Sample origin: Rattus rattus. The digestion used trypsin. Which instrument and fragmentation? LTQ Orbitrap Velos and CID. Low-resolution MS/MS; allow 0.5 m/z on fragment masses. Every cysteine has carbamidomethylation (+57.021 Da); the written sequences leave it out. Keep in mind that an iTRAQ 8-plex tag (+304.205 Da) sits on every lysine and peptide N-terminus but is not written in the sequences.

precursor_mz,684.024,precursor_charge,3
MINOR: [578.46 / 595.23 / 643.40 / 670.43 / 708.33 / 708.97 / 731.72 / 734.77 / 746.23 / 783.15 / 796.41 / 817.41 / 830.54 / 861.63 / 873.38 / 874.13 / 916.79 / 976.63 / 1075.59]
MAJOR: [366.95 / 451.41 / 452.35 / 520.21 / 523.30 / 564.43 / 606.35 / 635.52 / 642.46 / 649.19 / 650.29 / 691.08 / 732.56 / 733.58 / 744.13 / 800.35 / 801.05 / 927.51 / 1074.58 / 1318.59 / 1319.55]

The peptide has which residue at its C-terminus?
The residue is lysine (K).

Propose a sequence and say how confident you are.
- M[Oxidation]AFPCFDEPALK, 0.99

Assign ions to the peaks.
y4^2+	366.95
y1	451.41
b2	523.30
y2	564.43
b7^2+	595.23
y3	635.52
a3 or y8^2+	642.46
b3	670.43
y9^2+	691.08
b9^2+	708.33
y4	732.56
y4 iso1	733.58
b10^2+	744.13
b11^2+ or y11^2+	800.35
y5	861.63
b5	927.51
y6	976.63
b6	1074.58
b6 iso1	1075.59
b8	1318.59
b8 iso1	1319.55

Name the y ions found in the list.
y1, y2, y3, y4, y5, y6 and y9.

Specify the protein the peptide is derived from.
Endoplasmic reticulum aminopeptidase 1 (Erap1, Q9JJ22, Rattus norvegicus), residues 178 to 189.

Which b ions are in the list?
b2, b3, b5, b6, b7, b8, b9 and b10.